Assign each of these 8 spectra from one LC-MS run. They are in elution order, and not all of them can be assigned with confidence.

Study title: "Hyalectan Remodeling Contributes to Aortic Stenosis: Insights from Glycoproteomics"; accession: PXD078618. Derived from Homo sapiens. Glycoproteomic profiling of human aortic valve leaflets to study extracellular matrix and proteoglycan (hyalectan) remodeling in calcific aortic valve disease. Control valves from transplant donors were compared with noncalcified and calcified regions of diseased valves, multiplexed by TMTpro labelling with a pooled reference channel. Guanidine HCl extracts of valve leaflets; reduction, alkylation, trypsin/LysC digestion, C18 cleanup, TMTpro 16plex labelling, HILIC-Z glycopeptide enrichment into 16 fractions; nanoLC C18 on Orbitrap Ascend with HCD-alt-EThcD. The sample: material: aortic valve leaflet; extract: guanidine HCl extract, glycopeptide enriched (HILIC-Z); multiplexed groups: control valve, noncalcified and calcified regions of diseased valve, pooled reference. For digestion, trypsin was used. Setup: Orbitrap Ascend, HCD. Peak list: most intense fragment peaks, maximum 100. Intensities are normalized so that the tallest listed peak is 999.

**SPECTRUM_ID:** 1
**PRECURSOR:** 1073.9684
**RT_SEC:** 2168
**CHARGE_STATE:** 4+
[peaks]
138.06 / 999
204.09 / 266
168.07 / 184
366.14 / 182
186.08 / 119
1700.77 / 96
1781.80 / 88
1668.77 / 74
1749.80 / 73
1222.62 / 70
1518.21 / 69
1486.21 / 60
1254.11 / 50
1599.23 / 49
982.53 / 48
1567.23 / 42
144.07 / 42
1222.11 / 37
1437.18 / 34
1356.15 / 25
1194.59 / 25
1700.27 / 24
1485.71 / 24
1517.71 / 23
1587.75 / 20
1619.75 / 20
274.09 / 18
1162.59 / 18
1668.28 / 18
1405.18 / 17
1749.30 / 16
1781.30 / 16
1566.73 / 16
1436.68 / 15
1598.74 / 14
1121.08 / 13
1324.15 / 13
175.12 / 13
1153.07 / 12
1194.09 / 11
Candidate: unidentified
Precursor neutral mass: 4291.844 Da

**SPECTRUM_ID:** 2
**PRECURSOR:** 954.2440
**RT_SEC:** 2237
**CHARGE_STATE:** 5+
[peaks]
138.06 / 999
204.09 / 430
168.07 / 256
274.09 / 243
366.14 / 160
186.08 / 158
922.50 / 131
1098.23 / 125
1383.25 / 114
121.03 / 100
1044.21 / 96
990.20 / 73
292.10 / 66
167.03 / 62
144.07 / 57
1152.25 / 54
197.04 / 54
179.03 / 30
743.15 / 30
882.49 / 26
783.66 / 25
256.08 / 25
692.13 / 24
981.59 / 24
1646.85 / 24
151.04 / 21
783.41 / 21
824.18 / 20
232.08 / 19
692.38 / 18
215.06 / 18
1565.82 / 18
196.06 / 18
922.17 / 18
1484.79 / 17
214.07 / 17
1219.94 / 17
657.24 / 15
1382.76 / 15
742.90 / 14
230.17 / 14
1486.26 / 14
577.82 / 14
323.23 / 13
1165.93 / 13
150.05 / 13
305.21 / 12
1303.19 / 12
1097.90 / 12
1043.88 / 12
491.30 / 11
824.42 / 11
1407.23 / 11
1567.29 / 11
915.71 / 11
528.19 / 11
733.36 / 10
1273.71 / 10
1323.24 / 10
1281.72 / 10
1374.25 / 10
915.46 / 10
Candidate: none found
Precursor neutral mass: 4766.184 Da

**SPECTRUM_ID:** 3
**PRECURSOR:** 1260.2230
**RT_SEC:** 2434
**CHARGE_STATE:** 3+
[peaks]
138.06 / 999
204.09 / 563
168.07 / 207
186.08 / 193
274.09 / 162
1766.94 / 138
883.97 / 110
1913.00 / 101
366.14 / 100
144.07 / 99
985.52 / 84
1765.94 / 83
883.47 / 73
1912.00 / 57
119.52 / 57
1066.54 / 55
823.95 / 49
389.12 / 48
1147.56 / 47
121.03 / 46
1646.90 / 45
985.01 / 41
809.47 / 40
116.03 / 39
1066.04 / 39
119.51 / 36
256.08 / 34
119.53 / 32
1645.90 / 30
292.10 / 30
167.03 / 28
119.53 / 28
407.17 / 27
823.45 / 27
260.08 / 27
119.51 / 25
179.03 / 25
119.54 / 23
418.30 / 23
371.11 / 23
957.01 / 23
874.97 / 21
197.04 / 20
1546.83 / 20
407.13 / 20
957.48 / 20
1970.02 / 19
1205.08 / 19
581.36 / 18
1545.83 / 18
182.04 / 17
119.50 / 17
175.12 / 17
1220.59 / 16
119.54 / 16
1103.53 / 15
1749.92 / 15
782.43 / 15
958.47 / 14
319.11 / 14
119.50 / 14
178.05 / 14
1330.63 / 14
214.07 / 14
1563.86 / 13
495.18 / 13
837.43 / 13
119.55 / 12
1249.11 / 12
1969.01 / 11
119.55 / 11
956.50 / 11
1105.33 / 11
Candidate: (tmtpro)-LYLDHNNLTR with an N-glycan of about 2216 Da, composition not settled
Estimated confidence: fairly confident
Competing matches: -
Precursor neutral mass: 3777.647 Da
Interpreted peaks: 138.06 [HexNAc fragment oxonium], 144.07 [HexNAc fragment oxonium], 168.07 [HexNAc-2H2O oxonium], 175.12 [y1], 186.08 [HexNAc-H2O oxonium], 204.09 [HexNAc oxonium], 366.14 [HexHexNAc oxonium], 418.30 [b1], 581.36 [b2], 809.47 [b4], 883.47 [Y1++], 883.97 [Y1++ isotope], 956.50 [Y1+Fuc++], 957.01 [Y1+Fuc++ isotope], 985.01 [Y2++], 985.52 [Y2++ isotope], 1066.04 [Y3++], 1066.54 [Y3++ isotope], 1765.94 [Y1], 1766.94 [Y1 isotope], 1912.00 [Y1+Fuc], 1913.00 [Y1+Fuc isotope], 1969.01 [Y2], 1970.02 [Y2 isotope]

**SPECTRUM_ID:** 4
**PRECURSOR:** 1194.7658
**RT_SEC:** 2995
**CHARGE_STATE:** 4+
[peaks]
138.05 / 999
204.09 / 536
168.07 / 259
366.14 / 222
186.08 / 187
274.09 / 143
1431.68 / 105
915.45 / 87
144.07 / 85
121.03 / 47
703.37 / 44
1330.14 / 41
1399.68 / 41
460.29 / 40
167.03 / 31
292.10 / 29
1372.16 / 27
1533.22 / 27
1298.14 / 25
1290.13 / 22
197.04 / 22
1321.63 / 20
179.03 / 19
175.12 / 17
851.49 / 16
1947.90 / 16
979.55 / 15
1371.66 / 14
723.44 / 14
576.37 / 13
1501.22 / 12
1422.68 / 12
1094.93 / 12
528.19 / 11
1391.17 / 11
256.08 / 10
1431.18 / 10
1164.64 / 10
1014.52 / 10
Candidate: (tmtpro)-GLTFQQN(HexNAc5Hex5NeuAc1)ASSM(ox)C(cam)VPDQDTAIR
Estimated confidence: fairly confident
Competing matches: -
Bond coverage: 10 of 20
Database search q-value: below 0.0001
Precursor neutral mass: 4775.034 Da
Stretches of unproven order: G1-T3, N7-A8, S9-C12, P14-D15, Q16-D17, T18-I20
Interpreted peaks: 138.05 [HexNAc fragment oxonium], 144.07 [HexNAc fragment oxonium], 168.07 [HexNAc-2H2O oxonium], 175.12 [y1], 186.08 [HexNAc-H2O oxonium], 204.09 [HexNAc oxonium], 274.09 [NeuAc-H2O oxonium], 292.10 [NeuAc oxonium], 366.14 [HexHexNAc oxonium], 460.29 [y4], 528.19 [Hex2HexNAc oxonium], 576.37 [b3], 703.37 [y6], 723.44 [b4], 851.49 [b5], 915.45 [y8], 979.55 [b6], 1014.52 [y9], 1164.64 [b8], 1330.14 [Y0++], 1431.68 [Y1++], 1533.22 [Y2++]

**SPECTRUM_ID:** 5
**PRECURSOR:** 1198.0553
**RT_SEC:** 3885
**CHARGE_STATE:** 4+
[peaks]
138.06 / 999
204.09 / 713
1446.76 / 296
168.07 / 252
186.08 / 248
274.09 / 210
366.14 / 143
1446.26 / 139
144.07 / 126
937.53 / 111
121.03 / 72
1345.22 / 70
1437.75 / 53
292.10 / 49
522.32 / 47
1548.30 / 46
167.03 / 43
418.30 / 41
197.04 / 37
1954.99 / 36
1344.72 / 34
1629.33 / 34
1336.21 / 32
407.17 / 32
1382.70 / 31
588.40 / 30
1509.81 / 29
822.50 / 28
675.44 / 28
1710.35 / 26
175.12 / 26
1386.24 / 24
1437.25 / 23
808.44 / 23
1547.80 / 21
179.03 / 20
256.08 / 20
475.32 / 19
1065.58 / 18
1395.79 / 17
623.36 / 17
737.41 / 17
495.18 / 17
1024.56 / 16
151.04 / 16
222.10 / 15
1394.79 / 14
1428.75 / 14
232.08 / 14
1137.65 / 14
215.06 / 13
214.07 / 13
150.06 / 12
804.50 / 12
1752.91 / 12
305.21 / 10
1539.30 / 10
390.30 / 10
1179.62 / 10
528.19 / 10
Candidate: unknown
Precursor neutral mass: 4788.192 Da

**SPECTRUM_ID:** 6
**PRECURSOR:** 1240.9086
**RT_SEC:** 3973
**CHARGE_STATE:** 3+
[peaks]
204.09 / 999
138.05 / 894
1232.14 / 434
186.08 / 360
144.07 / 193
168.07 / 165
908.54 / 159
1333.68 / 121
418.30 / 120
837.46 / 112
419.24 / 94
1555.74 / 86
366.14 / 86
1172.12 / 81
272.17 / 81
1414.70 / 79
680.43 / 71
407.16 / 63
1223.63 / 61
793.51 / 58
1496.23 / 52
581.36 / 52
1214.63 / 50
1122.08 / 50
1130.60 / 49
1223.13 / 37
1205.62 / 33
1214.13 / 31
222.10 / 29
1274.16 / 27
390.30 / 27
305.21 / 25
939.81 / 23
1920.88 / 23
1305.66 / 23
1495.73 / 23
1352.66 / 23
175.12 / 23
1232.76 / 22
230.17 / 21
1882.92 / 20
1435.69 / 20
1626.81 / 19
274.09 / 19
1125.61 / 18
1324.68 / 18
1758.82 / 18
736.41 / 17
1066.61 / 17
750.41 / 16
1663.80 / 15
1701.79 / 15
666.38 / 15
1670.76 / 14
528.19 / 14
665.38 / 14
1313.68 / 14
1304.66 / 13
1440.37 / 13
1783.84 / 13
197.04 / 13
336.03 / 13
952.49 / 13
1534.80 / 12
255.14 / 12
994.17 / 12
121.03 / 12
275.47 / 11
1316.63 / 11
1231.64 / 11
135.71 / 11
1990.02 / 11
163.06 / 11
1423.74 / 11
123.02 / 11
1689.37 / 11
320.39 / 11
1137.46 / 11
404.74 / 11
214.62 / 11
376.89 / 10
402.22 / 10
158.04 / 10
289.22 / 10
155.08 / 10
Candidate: (tmtpro)-IYVLDGTQN(HexNAc4Hex4)DTAFVFPR
Estimated confidence: fairly confident
Competing matches: -
Bond coverage: 13 of 16
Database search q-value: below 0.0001
Precursor neutral mass: 3719.704 Da
Stretches of unproven order: G6-T7, Q8-N9, F13-V14
Interpreted peaks: 138.05 [HexNAc fragment oxonium], 144.07 [HexNAc fragment oxonium], 168.07 [HexNAc-2H2O oxonium], 175.12 [y1], 186.08 [HexNAc-H2O oxonium], 204.09 [HexNAc oxonium], 255.14 [y2-NH3], 272.17 [y2], 305.21 [whole tag], 366.14 [HexHexNAc oxonium], 390.30 [a1], 402.22 [y3-NH3], 418.30 [b1], 419.24 [y3], 528.19 [Hex2HexNAc oxonium], 581.36 [b2], 665.38 [y5], 680.43 [b3], 736.41 [y6], 793.51 [b4], 837.46 [y7], 908.54 [b5], 952.49 [y8], 1066.61 [b7], 1130.60 [Y0++], 1232.14 [Y1++], 1333.68 [Y2++], 1352.66 [y12], 1414.70 [Y3++], 1423.74 [b10], 1495.73 [Y4++], 1496.23 [Y4++ isotope]

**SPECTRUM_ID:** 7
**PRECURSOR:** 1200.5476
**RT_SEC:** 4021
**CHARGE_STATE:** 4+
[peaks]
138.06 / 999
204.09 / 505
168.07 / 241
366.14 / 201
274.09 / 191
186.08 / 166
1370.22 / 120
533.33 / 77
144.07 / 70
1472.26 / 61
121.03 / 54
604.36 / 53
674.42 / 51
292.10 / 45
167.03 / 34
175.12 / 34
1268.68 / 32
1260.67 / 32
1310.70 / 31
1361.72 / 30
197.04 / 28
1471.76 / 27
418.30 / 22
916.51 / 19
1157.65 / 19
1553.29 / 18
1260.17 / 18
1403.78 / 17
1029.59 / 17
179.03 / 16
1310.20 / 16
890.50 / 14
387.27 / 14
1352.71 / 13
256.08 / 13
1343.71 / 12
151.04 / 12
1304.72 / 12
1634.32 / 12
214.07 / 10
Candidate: (tmtpro)-LDAPTNLQFVNETDSTVLVR with an N-glycan of about 2263 Da, composition not settled
Estimated confidence: fairly confident
Competing matches: -
Precursor neutral mass: 4798.161 Da
Interpreted peaks: 138.06 [HexNAc fragment oxonium], 144.07 [HexNAc fragment oxonium], 168.07 [HexNAc-2H2O oxonium], 175.12 [y1], 186.08 [HexNAc-H2O oxonium], 204.09 [HexNAc oxonium], 274.09 [NeuAc-H2O oxonium], 292.10 [NeuAc oxonium], 366.14 [HexHexNAc oxonium], 387.27 [y3], 418.30 [b1], 533.33 [b2], 604.36 [b3], 674.42 [y6], 890.50 [y8], 916.51 [b6], 1029.59 [b7], 1157.65 [b8], 1268.68 [Y0++], 1304.72 [b9], 1361.72 [y12-H2O], 1370.22 [Y1++], 1403.78 [b10], 1471.76 [Y2++], 1472.26 [Y2++ isotope]

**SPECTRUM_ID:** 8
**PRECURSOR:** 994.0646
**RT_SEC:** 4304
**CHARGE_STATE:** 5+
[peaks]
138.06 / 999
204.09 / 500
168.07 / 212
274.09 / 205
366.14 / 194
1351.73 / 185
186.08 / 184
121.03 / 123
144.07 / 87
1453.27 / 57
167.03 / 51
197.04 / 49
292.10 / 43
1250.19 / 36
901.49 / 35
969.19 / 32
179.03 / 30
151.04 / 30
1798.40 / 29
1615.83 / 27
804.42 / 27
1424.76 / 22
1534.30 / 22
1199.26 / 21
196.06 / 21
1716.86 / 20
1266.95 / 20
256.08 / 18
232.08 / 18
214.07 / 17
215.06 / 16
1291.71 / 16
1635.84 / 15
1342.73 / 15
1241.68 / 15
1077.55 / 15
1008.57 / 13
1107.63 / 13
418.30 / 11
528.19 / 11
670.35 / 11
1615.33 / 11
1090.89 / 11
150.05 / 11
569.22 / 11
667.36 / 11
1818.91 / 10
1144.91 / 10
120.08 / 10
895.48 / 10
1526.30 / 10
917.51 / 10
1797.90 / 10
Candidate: (tmtpro)-LGSFEGLVN(HexNAc6Hex5Fuc1NeuAc1)LTFIHLQHNR picked at isotope +1
Estimated confidence: fairly confident
Competing matches: -
Bond coverage: 7 of 18
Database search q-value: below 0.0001
Precursor neutral mass: 4965.287 Da (M+1 peak)
Stretches of unproven order: G2-G6, N9-F12, L15-R19
Interpreted peaks: 120.08 [immonium F], 138.06 [HexNAc fragment oxonium], 144.07 [HexNAc fragment oxonium], 168.07 [HexNAc-2H2O oxonium], 186.08 [HexNAc-H2O oxonium], 204.09 [HexNAc oxonium], 274.09 [NeuAc-H2O oxonium], 292.10 [NeuAc oxonium], 366.14 [HexHexNAc oxonium], 418.30 [b1], 528.19 [Hex2HexNAc oxonium], 667.36 [y5], 804.42 [y6], 895.48 [b6], 901.49 [Y1+++], 917.51 [y7], 969.19 [Y2+++], 1008.57 [b7], 1107.63 [b8], 1250.19 [Y0++], 1351.73 [Y1++], 1424.76 [Y1+Fuc++], 1453.27 [Y2++], 1526.30 [Y2+Fuc++], 1534.30 [Y3++], 1615.33 [Y4++], 1615.83 [Y4++ isotope]